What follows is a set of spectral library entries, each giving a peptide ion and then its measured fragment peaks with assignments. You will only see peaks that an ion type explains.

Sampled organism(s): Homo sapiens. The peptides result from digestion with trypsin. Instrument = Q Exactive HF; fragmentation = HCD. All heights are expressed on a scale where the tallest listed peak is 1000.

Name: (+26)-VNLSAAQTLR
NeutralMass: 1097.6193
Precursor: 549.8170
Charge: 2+
mass_to_charge: [158.0919,175.1185,212.1388,215.1384,240.1337,288.2030,301.1492,353.2169,372.2234,517.3080,588.3443,659.3813,746.4131,859.4965,973.5398]
I: [94,318,610,52,1000,57,51,63,64,94,231,518,937,503,76]
label: ["y1-NH3","y1","a2","internal TL","b2","y2","internal AQT","b3","y3-NH3","y4","y5","y6","y7","y8","y9"]
Reliability: 0.85